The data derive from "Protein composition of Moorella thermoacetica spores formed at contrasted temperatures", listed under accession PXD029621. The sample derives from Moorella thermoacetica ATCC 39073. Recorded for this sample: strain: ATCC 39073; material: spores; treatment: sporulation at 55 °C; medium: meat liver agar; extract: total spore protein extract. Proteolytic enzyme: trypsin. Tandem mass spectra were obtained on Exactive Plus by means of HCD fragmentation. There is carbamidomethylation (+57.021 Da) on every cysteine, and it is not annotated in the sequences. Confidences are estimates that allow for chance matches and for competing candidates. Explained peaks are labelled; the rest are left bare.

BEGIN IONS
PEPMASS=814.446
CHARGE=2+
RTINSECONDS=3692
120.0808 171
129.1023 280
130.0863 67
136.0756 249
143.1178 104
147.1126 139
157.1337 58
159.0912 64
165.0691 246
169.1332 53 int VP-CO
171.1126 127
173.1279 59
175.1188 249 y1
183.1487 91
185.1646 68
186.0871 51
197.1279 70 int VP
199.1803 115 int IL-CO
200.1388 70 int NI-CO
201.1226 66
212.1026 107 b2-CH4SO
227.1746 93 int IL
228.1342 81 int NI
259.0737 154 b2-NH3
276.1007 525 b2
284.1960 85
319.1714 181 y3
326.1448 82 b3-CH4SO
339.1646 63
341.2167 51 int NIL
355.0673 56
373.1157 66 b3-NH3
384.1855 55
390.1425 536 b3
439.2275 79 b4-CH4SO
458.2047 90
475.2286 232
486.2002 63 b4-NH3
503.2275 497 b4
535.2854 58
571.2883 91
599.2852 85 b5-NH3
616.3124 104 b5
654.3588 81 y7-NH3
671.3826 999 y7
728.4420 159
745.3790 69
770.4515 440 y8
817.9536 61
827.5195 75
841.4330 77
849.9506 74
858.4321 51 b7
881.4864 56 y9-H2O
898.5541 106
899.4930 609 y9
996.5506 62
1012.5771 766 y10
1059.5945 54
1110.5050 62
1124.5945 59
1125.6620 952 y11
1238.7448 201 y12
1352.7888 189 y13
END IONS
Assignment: M(+15.99)QNILLEVPVGVSGR [99%]
Elemental formula: C70H122N20O22S | Matched intensity: 69% | Cleavages seen: 9 of 14 | Organism: Moorella thermoacetica | Observed mass: 1626.877 Da | Order taken from the database: M1-Q2, P9-V12, S13-G14